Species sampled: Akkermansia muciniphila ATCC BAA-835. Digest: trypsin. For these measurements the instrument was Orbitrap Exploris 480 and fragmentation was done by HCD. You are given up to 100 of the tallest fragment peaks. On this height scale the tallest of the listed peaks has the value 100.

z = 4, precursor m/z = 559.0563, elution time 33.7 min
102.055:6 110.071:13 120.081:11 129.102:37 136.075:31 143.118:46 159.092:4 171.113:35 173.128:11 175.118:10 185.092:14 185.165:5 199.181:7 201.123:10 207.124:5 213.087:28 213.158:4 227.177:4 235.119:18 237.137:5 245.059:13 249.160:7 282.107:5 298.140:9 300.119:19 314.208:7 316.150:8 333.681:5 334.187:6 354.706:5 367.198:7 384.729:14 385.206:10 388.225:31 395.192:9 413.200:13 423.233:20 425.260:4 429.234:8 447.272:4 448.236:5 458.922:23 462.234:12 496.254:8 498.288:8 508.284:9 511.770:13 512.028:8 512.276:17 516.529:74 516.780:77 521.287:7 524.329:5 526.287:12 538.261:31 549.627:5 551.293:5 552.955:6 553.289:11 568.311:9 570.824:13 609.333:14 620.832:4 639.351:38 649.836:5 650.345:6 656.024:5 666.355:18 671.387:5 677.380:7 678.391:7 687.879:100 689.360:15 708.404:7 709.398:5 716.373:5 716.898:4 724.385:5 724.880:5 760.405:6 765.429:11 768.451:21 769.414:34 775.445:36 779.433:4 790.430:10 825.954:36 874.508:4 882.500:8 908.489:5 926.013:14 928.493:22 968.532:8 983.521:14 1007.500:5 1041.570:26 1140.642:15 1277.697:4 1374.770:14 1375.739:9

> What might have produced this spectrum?
VAPDSILYPHVLYVKDTFR
Confidence: confident

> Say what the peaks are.
687.879 y11(2+), 516.780 y17(4+) 13C, 516.529 y17(4+), 143.118 a2, 639.351 y10(2+), 825.954 y13(2+), 171.113 b2, 769.414 y12(2+), 136.075 imm Y, 538.261 y4, 213.087 int. PD, 1041.570 y8, 458.922 y11(3+), 928.493 y7, 423.233 y3, 300.119 int. PDS, 235.119 int. PH, 666.355 y5, 512.276 y8-H2O(2+), 1140.642 y9, 185.092 int. PD-CO, 926.013 y15(2+), 1374.770 y11, 983.521 y16(2+), 570.824 y9(2+), 110.071 imm H, 413.200 int. PDSI, 526.287 int. PDSIL, 120.081 imm F, 173.128 int. SI-CO, 765.429 y6, 175.118 y1, 201.123 int. SI, 298.140 int. DSI-H2O, 316.150 int. DSI, 882.500 y14(2+), 429.234 int. DSIL, 521.287 y8(2+), 678.391 b7-H2O, 314.208 int. SIL, 199.181 int. IL-CO, 334.187 int. PHV, 760.405 y12-H2O(2+), 709.398 int. PHVLYV, 237.137 int. HV, 282.107 int. PDS-H2O, 333.681 y5(2+), 656.024 y16(3+), 207.124 int. PH-CO, 185.165 int. VL-CO, 227.177 int. IL, 213.158 int. VL, 447.272 int. PHVL, 1277.697 y10